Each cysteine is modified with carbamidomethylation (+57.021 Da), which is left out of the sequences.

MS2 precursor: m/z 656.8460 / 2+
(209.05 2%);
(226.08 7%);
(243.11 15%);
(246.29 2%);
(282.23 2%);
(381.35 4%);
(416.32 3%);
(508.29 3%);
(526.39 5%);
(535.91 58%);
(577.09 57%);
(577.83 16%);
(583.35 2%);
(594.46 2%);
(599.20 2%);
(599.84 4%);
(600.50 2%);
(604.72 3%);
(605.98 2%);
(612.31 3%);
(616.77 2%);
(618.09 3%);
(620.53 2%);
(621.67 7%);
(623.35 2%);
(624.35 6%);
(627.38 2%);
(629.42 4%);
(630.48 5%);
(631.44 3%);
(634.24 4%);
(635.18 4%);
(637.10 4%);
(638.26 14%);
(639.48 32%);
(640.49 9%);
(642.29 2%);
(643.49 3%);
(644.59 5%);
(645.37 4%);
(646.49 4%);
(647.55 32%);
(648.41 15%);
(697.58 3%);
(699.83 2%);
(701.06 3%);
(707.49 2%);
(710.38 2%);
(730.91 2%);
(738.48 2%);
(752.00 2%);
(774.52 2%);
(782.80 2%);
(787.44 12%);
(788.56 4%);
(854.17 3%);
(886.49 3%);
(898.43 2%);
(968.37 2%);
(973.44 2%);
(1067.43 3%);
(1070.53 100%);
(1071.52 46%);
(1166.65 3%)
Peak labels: 246.29 = y2 +VK | 416.32 = y4 +AV | 787.44 = y7 +ENQ | 886.49 = y8 +V | 973.44 = y9 +S | 1070.53 = y10 +P | 535.91 = y10++ | 599.84 = y11++ +Q | 243.11 = b2 +NQ | 968.37 = b9 | 1067.43 = b10 +V | 1166.65 = b11 +V | 226.08 = b2-NH3 | 508.29 = b5-H2O | 638.26 = b6-NH3 | 647.55 = precursor-H2O++ | 788.56 = y7 M+1 | 1071.52 = y10 M+1
Potential peptides:
1. NQPSVENQAVVK 99%
PTMs: none; Elemental formula: C55H93N17O20; Precursor error: -0.6 ppm; Intensity explained: 56%; Backbone bonds with an ion: 9 of 11; Protein match: Uncharacterized protein (CGI_10008857, K1PWC8); Protein positions: 434-445; Protein's organism: Magallana gigas

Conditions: Species sampled: Magallana gigas. The protein sample was treated with trypsin for digestion. Expect fragment mass errors of up to 0.5 m/z.